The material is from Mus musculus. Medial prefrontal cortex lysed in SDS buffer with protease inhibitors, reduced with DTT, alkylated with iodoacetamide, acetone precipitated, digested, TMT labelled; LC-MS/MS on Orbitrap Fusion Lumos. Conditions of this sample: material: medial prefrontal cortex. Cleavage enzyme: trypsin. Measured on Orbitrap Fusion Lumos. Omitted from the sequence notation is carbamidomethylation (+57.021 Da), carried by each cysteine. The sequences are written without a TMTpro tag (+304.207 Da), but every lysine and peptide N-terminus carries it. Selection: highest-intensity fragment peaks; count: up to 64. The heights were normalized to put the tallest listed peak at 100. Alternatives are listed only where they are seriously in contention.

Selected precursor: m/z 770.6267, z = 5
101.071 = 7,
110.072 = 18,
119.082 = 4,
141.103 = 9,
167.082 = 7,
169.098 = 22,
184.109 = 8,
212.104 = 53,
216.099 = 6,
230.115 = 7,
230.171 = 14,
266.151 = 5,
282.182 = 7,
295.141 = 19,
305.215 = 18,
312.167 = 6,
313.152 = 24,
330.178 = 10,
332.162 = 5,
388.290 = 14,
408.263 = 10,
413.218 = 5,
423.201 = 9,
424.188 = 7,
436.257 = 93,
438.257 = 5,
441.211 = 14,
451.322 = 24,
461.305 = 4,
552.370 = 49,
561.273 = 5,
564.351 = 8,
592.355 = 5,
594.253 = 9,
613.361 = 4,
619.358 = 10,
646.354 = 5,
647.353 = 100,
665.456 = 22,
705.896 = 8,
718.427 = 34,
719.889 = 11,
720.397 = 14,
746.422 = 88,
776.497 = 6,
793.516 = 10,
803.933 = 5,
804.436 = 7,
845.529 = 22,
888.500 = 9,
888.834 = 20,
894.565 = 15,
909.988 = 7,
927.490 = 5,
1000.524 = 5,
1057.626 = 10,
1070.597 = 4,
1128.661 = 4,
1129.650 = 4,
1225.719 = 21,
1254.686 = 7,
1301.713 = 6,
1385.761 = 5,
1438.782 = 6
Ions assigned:
647.35	b3+
436.26	b1+
746.42	b4+
212.10	int PN
552.37	y2+
718.43	a4+
313.15	int PNT
451.32	y1+
665.46	y3+
845.53	int PAIMK
169.10	int PA
1225.72	y8+
888.83	y18+++ 13C
295.14	int PNT-H2O
110.07	imm H
305.22	cleaved tag
894.57	y5+
441.21	int PNTQ
1057.63	y6+
408.26	a1+
793.52	y4+
619.36	a3+
888.50	y18+++
594.25	int PTEEH
141.10	int PA-CO
184.11	int PN-CO
564.35	int MK
101.07	imm Q
230.12	int TQ
282.18	int PAI
909.99	y13++
216.10	int NT
561.27	int PAYTQ
332.16	int PAY
613.36	y8++
1128.66	y7+
Ranked matches:
- MPNVPNTQPAIMKPTEEHPAYTQITK (99%)
Mods: only the fixed ones
Molecular formula: C153[13C]21H281N37[15N]6O49S2
Monoisotopic mass: 3848.0786 Da
Error: +4.8 ppm
Matched intensity: 81%
Cleavages seen: 13 of 25
Taxon: Mus musculus
Observed mass: 3848.097 Da